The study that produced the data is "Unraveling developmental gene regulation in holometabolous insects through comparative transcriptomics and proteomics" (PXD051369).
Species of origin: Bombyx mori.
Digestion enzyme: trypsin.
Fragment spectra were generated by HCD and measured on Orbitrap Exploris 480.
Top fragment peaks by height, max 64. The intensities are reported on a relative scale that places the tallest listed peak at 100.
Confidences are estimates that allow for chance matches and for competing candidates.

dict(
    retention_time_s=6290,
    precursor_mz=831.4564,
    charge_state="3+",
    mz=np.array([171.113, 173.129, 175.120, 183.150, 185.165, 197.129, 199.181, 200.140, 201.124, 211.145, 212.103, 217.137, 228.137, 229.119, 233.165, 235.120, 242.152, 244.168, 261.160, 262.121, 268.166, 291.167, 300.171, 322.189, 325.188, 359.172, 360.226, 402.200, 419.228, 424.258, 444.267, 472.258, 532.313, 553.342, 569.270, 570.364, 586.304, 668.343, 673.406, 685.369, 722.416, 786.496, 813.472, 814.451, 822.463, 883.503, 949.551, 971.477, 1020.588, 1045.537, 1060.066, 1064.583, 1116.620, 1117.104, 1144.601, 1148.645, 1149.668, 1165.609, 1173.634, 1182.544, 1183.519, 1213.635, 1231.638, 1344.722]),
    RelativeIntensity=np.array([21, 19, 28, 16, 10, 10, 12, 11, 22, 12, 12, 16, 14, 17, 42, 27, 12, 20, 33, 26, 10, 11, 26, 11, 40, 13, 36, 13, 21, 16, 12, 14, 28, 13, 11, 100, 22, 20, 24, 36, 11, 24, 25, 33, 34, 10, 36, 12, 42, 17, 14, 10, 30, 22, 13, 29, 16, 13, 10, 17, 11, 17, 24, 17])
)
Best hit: FLITDRPSDVSIQAYLQELRK 0.99
Modifications: none | Calculated mass: 2491.3435 Da | Intensity explained: 25% | Neutral mass: 2491.347 Da | Residues whose order the peaks leave open: F1-L2, T4-D9, Y15-L16, Q17-R20
Annotation: 673.406 (y5), 949.551 (y7), 1020.588 (y8), 1148.645 (y9), 1060.066 (y18^2+), 261.160 (b2), 1045.537 (b9), 1144.601 (b10), 1231.638 (b11), 1344.722 (b12), 1173.634 (b20^2+), 200.140 (y3-17^2+), 1213.635 (b11-18), 233.165 (a2)